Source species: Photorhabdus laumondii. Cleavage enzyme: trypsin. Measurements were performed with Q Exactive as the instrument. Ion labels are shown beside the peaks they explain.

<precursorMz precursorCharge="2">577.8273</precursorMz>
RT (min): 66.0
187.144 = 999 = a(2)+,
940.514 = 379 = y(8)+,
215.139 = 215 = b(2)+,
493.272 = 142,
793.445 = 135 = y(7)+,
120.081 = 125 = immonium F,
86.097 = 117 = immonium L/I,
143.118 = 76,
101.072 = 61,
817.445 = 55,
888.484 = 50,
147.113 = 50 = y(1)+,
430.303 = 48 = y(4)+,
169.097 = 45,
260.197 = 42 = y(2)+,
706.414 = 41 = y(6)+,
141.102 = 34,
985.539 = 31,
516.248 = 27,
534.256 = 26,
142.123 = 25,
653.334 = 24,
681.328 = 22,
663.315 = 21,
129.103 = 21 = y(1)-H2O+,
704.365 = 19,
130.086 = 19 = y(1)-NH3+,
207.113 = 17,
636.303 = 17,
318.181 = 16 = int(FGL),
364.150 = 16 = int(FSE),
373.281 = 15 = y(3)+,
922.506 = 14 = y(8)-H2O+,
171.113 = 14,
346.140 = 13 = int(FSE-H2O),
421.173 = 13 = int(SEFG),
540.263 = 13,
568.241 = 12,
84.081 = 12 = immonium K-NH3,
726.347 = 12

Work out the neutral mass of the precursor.
By the relation M = (m/z − 1.00728) × 2, M is 1153.640 Da.

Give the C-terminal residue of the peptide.
That is lysine (K).

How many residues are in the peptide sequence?
Residue count: 10.

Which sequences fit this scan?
{"TIFSEFGLLK": "99%"}
Probable second peptide in the scan: GIPALEEWLK, 2+, precursor 578.32. Ions: b(2)+ 171.113, y(5)+ 704.365, y(6)+ 817.445, y(7)+ 888.484, y(8)+ 985.539